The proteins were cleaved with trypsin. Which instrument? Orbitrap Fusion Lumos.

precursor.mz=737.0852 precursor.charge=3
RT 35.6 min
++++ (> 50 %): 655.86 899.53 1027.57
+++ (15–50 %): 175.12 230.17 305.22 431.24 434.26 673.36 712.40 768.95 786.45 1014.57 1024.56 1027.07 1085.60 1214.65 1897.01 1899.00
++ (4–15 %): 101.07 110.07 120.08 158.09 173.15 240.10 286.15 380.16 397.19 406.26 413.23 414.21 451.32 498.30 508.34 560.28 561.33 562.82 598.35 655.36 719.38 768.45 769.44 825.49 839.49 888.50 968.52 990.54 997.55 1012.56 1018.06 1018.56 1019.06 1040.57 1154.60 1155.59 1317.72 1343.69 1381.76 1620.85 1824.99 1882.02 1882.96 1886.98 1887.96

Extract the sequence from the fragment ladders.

Given a precursor m/z of 737.0852 and a charge of 3+, the neutral mass equals 2208.234 Da.

Stepping through the y ions from the C-terminus, beginning from water plus a proton (19.018):
y1 175.12: +156.10 = R
y3 431.24: +256.12 = a mass that would fit Q + Q
y4 560.28: +129.04 = E
y5 673.36: +113.08 = L/I
y6 786.45: +113.09 = L/I
y7 899.53: +113.08 = L/I
y8 1014.57: +115.04 = D
y9 1085.60: +71.03 = A
y10 1214.65: +129.05 = E
y11 1343.69: +129.04 = E
Taking the last y ion from MH+ leaves 865.55 = possibly E + K(+304.21), after taking off the terminal +304.21 (order not shown)

Combined: (865.55 Da)EEADLLLE(256.12 Da)R. These steps give only the mass of each gap. L is written for L/I.

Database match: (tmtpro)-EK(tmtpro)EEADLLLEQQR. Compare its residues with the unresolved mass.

Gap 865.55 -> (tmtpro)-EK(tmtpro) (865.552)
Gap 256.12 -> QQ (256.117)
Whole peptide: calculated 2208.225 Da, measured 2208.234.

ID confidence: 0.99
Ion assignments: 175.12: y1 | 431.24: y3 | 560.28: y4 | 673.36: y5 | 786.45: y6 | 899.53: y7 | 1014.57: y8 | 1085.60: y9 | 1214.65: y10 | 1343.69: y11 | 888.50: y12++ | 434.26: b1 | 498.30: b3++ | 562.82: b4++ | 598.35: b5++ | 655.86: b6++ | 712.40: b7++ | 768.95: b8++ | 825.49: b9++ | 1018.06: b12++ | 158.09: y1-NH3 | 286.15: y2-NH3 | 414.21: y3-NH3 | 655.36: y5-H2O | 768.45: y6-H2O | 997.55: y8-NH3 | 406.26: a1 | 101.07: immonium Q | 305.22: cleaved tag | 1018.56: b12++ isotope | 1019.06: b12++ 2nd isotope